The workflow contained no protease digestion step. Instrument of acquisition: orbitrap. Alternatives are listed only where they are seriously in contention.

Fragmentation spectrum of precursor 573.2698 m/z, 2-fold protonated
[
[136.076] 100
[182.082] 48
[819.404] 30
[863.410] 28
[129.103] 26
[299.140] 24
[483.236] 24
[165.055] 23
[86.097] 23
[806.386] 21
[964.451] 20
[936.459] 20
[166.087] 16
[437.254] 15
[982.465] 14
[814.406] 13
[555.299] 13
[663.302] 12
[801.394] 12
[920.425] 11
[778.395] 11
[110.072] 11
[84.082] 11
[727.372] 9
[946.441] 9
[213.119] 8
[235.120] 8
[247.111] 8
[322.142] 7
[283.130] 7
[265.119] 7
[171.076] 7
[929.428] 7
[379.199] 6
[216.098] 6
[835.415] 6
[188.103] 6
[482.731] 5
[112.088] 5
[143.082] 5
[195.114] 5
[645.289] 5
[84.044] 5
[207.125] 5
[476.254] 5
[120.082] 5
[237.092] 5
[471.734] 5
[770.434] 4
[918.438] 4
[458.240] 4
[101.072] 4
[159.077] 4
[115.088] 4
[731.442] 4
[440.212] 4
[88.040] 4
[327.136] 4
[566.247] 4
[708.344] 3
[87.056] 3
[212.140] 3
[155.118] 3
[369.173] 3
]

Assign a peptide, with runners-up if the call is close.
YYRPPEGTY
Assignment confidence: very strong

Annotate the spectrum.
- 136.076: imm Y
- 182.082: y1
- 819.404: y7
- 863.410: b7
- 299.140: a2
- 483.236: b3
- 806.386: b6
- 964.451: b8
- 936.459: a8
- 982.465: y8
- 663.302: y6
- 801.394: y7-18
- 778.395: a6
- 946.441: b8-18
- 322.142: y3-18
- 283.130: y2
- 265.119: y2-18
- 835.415: a7
- 482.731: b8^2+
- 112.088: imm R-17
- 195.114: int. PP
- 645.289: y6-18
- 84.044: imm E-18
- 159.077: int. GT
- 327.136: b2
- 566.247: y5